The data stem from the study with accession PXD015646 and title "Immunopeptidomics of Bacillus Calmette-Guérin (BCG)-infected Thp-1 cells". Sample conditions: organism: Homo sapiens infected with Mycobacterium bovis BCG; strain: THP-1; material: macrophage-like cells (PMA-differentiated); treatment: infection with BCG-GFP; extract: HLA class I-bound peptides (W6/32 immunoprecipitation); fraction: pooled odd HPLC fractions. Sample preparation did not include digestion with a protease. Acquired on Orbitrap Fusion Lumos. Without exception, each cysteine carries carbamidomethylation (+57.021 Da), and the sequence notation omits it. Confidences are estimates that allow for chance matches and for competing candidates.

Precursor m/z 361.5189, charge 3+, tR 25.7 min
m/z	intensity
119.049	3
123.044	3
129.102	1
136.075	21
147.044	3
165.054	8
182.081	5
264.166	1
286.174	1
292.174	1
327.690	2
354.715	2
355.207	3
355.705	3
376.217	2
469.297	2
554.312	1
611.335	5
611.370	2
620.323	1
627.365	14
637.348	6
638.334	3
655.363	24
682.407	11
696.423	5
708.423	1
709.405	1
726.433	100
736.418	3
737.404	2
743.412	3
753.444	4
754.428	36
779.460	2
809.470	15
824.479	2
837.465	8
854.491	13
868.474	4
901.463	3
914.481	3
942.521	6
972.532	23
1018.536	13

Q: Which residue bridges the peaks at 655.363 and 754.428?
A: Gap 99.065: valine (V), residue mass 99.068.

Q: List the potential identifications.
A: SPRRGTVM(ox)Y
Confidence in the match: firm, 99%

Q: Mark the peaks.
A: 182.081: y1, 554.312: b5, 655.363: b6, 754.428: b7, 901.463: b8, 637.348: b6-18, 638.334: b6-17, 736.418: b7-18, 737.404: b7-17, 837.465: b8-64, 627.365: a6, 726.433: a7, 136.075: Imm-Y

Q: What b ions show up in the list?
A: b5, b6, b7 and b8.

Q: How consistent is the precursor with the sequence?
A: The error is +0.9 ppm, given a calculated m/z of 361.5186.